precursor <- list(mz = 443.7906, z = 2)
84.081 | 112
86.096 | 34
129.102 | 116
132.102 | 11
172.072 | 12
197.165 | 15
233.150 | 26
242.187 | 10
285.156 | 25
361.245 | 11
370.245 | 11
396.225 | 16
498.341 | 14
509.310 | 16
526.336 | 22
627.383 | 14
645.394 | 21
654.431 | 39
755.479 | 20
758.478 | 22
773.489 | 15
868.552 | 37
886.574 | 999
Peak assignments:
  132.102 y1 +L
  233.150 y2 +T
  361.245 y3 +K
  645.394 y6 +GNI
  758.478 y7 +L
  242.187 b2 +KL
  526.336 b5 +GNI
  654.431 b6 +K
  755.479 b7 +T
  627.383 y6-18
  396.225 b4-17
  509.310 b5-17
  498.341 a5
  886.574 precursor
  84.081 K-17 immonium
  86.096 L/I immonium
Proposed peptides: {"KLGNIKTL": "confident"}
PTMs: none; Calculated mass: 885.5648 Da; Precursor mass error: +2.1 ppm; Intensity explained: 86%; Bonds covered: 5 of 7; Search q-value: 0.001; Taxon: Homo sapiens; Residues the ladder does not order: G3-I5

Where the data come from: Sample: Homo sapiens. No digest: the peptides were measured without adding a protease. Acquisition instrument: Orbitrap Fusion.